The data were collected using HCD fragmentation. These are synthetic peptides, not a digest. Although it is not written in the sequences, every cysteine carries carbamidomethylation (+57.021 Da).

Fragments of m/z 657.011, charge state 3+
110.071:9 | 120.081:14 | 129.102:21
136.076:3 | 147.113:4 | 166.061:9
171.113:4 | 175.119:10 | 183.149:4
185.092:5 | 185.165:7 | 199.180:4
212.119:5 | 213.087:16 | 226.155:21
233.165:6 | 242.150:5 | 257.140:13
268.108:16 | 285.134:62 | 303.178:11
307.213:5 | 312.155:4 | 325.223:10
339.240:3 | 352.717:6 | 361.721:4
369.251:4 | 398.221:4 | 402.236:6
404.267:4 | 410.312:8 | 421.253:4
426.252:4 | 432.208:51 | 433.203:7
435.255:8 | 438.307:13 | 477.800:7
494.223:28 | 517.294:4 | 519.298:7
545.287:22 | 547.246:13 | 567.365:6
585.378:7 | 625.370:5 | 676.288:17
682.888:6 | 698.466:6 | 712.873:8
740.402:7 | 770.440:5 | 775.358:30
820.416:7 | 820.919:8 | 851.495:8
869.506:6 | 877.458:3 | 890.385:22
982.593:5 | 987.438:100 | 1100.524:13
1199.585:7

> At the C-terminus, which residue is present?
R, that is, arginine.

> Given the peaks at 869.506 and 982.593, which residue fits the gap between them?
The spacing of 113.087 matches leucine or isoleucine (L/I), whose residue mass is 113.084.

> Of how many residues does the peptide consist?
Length: 17 residues.

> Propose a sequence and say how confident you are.
FHFLPKVIPDVEDEGAR (0.99)

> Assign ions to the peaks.
y1	175.119
y3	303.178
y5	547.246
y6	676.288
y7	775.358
y8	890.385
y9	987.438
y9^2	494.223
y10	1100.524
y11	1199.585
y13^2	712.873
b2	285.134
b3	432.208
b4	545.287
b6	770.440
b7	869.506
b7^2	435.255
b8	982.593
b7-H2O	851.495
b7-H2O^2	426.252
a2	257.140
a4	517.294
int. PD-CO	185.092
int. PD	213.087
int. PK	226.155
int. PDV	312.155
int. PKV	325.223
int. LPK	339.240
int. HFL	398.221
int. LPKV	438.307
immonium H	110.071
immonium F	120.081

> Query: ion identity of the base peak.
The peak at m/z 987.438 comes from y9, that is, the last 9 residues (PDVEDEGAR), charge 1+.